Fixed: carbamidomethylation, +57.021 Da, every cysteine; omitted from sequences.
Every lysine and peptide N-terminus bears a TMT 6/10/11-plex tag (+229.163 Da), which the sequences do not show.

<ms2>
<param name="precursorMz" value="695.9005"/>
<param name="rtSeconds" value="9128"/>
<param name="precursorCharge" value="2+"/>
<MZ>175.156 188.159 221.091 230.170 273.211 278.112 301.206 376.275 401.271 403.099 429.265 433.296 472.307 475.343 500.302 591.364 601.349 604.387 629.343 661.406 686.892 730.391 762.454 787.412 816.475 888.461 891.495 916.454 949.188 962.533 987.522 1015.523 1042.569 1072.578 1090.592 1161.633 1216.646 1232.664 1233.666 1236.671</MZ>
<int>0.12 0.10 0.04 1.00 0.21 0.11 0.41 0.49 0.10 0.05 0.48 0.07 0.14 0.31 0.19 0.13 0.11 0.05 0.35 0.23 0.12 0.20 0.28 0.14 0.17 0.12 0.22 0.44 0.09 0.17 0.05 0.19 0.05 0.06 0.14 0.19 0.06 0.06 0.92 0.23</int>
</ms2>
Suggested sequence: AQAETGEVK (0.99)
PTMs: only the fixed ones; Calculated monoisotopic mass: 1389.7869 Da; Cleavages seen: 8 of 8; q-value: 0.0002; Source protein: Ribulose bisphosphate carboxylase large chain (rbcL, P00877); Protein's organism: Chlamydomonas reinhardtii
Assigned peaks: intact tag = 230.170, a1 = 273.211, b1 = 301.206, y1 = 376.275, a2 = 401.271, b2 = 429.265, a3 = 472.307, y2 = 475.343, b3 = 500.302, a4 = 601.349, y3 = 604.387, b4 = 629.343, y4 = 661.406, p-H2O^2 = 686.892, b5 = 730.391, y5 = 762.454, b6 = 787.412, a7 = 888.461, y6 = 891.495, b7 = 916.454, y7 = 962.533, a8 = 987.522, b8 = 1015.523, y8-H2O = 1072.578, y8 = 1090.592

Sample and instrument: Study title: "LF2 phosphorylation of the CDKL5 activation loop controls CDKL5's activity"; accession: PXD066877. The sample is from Chlamydomonas reinhardtii. The sample: method: TMT 6-plex, Q Exactive Plus. Proteins were subjected to digestion with trypsin. Fragmentation = HCD.